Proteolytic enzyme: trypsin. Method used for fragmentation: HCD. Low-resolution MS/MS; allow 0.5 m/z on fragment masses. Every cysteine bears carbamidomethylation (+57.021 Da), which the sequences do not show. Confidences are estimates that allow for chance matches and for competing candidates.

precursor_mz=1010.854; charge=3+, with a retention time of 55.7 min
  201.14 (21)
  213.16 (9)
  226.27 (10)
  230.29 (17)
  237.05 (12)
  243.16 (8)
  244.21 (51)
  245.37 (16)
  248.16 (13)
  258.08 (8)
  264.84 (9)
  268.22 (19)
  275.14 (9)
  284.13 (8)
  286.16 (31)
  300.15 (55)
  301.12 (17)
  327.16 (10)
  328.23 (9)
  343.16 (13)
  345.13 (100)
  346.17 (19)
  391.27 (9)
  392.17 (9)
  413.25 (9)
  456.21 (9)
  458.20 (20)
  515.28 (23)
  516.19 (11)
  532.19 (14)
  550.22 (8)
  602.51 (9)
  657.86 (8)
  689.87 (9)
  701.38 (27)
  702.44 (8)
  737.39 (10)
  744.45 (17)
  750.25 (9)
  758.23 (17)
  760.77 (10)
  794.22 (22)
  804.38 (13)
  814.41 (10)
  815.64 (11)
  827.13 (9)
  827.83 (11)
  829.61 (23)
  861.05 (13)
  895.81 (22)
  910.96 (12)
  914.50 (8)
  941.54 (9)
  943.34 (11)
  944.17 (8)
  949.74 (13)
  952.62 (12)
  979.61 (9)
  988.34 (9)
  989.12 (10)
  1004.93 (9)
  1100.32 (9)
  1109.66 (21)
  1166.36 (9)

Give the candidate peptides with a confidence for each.
LATYTKDDAFDHHAAIGFIELWGLPTK (confident, 99%)

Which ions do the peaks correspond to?
248.16 y2, 258.08 a3 or y5 2+, 286.16 b3, 327.16 y3-H2O, 345.13 y3, 458.20 y4, 515.28 y5, 516.19 y5 13C, 550.22 b5, 602.51 y10 2+, 689.87 b12 2+, 701.38 y6, 702.44 y6 13C, 758.23 b13 2+ or y14 2+, 814.41 y7, 827.13 y15 2+, 829.61 b15 2+, 914.50 b17 2+, 1004.93 precursor-H2O 3+

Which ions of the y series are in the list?
y2, y3, y4, y5, y6, y7, y10 and y15.